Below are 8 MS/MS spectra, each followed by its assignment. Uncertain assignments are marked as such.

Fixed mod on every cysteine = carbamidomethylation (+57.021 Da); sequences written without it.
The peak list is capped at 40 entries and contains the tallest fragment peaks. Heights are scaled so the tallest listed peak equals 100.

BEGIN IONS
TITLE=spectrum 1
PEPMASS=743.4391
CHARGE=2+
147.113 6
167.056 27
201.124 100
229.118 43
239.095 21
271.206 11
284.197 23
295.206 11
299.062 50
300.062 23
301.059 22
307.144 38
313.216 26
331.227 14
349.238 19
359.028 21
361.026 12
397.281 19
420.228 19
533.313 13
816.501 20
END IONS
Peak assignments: 147.113 is y1, 201.124 is a2, 229.118 is b2, 284.197 is internal GLI, 307.144 is y2, 397.281 is internal LIGL, 420.228 is y3, 533.313 is y4, 816.501 is y7
Leading candidate: DIASGLIGLLLICK
How sure: highly likely, 90%

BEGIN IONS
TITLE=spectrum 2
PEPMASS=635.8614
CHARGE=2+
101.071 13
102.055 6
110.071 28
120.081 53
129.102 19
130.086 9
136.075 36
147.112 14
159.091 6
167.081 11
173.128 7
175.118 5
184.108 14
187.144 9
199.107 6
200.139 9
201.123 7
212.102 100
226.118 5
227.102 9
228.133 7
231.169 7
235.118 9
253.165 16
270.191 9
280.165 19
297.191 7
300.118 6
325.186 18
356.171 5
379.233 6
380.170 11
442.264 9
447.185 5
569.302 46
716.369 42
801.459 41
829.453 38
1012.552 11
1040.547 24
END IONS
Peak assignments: 120.081 is F immonium, 231.169 is y2, 253.165 is b2-NH3, 270.191 is b2, 300.118 is internal PSD, 325.186 is internal IPN, 442.264 is y4, 447.185 is internal PSDF, 569.302 is b5, 716.369 is b6, 801.459 is a7, 829.453 is b7, 1012.552 is a9, 1040.547 is b9
Leading candidate: IRPSDFIPNIV
How sure: highly likely, 85%

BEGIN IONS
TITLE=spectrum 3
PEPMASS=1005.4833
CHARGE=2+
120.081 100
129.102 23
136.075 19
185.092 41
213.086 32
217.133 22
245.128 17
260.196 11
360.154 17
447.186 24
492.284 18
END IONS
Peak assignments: 120.081 is F immonium, 129.102 is y1-H2O, 185.092 is a2, 213.086 is b2, 217.133 is internal PF-CO, 245.128 is internal PF, 260.196 is y2, 360.154 is b3, 447.186 is b4, 492.284 is y4
Leading candidate: DPFSDLLNMDIQETMLK
How sure: highly likely, 85%

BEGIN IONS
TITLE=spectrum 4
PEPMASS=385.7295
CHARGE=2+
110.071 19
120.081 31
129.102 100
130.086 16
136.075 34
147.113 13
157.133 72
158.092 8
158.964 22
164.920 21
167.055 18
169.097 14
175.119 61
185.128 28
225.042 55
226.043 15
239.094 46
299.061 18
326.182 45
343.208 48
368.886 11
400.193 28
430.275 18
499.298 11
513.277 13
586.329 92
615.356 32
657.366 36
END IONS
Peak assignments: 157.133 is a2, 158.092 is y1-NH3, 169.097 is internal PA, 175.119 is y1, 185.128 is b2, 326.182 is y3-NH3, 343.208 is y3, 499.298 is y5, 586.329 is y6, 657.366 is y7
Leading candidate: LASGVPAR
How sure: highly likely, 90%

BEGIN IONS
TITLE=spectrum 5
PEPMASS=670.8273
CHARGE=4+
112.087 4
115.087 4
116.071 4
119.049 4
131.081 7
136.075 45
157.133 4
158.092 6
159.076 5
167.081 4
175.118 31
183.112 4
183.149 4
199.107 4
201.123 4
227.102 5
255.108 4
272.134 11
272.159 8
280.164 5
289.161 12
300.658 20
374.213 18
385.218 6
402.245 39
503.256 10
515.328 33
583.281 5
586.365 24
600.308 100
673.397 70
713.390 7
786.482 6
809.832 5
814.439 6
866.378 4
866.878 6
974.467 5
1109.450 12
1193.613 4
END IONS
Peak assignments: no assignments
Leading candidate: none found

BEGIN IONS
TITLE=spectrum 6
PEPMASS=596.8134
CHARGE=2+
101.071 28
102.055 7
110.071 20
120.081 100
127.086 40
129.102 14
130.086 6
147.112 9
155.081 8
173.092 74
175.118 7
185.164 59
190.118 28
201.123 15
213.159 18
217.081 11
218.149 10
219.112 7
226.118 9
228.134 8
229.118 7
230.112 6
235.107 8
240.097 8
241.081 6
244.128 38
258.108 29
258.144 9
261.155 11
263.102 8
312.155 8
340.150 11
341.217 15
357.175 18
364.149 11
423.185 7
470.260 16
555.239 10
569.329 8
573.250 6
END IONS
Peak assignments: no assignments
Leading candidate: no confident match

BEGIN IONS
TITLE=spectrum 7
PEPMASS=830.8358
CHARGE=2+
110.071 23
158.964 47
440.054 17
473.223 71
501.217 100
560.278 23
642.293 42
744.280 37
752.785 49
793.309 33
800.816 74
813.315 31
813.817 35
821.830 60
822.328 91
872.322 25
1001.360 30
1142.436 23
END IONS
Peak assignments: no assignments
Leading candidate: none found

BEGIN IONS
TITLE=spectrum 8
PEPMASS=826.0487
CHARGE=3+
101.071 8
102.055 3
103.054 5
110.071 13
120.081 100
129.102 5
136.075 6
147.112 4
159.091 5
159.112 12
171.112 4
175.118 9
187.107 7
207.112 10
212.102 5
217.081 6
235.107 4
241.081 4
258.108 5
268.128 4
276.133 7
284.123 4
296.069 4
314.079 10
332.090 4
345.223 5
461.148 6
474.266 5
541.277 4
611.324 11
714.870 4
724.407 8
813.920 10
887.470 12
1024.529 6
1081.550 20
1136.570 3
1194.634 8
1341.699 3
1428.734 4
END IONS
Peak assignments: no assignments
Leading candidate: unknown

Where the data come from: The sample material stems from Rattus norvegicus. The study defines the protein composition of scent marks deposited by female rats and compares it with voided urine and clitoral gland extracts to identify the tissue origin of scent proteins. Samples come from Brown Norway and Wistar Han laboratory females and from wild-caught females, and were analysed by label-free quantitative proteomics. The enzyme used for digestion was trypsin.